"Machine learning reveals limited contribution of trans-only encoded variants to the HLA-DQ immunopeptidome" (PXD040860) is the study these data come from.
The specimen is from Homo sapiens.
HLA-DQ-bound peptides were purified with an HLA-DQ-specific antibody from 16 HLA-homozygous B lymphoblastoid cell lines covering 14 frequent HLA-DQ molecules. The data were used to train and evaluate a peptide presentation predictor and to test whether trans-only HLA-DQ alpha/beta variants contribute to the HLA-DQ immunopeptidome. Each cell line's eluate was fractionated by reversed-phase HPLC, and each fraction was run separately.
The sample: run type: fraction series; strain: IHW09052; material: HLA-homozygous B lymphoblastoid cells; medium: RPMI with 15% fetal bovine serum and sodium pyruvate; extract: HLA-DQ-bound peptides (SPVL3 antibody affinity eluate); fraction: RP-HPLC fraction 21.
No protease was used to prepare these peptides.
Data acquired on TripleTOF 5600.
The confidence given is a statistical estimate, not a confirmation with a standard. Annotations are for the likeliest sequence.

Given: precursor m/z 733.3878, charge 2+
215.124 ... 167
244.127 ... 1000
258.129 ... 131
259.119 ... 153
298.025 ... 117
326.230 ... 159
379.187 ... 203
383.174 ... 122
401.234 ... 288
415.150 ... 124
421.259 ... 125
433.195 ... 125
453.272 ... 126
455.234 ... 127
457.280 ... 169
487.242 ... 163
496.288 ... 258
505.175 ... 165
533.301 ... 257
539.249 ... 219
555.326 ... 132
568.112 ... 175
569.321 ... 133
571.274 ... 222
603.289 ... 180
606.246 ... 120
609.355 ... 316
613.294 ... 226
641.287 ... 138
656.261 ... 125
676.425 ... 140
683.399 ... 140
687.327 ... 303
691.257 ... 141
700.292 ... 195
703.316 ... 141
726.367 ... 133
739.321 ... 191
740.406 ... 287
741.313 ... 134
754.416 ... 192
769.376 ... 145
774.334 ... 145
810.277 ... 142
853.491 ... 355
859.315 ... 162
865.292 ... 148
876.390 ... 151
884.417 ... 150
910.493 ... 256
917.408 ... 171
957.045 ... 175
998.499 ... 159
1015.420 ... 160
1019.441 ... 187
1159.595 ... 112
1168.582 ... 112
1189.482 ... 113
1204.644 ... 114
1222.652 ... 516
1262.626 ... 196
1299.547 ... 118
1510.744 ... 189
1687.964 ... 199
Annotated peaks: y2 +PQ (244.127); y6 (613.294); y7 +L (726.367); b7 (740.406); b8 +L (853.491); b9 +G (910.493); b12 +PSQ (1222.652); y5-NH3 (539.249); b12-H2O (1204.644)
Peptide: MPPTTVILGPSQPQ
How sure: strong
Elemental formula: C65H108N16O20S; Calculated monoisotopic mass: 1464.7647 Da; Error: -2.5 ppm; Explained intensity: 26%; Source protein: Desmoglein-2 (DSG2, Q14126); Taxon: Homo sapiens; Residues whose order the peaks leave open: M1-I7, P10-Q12, P13-Q14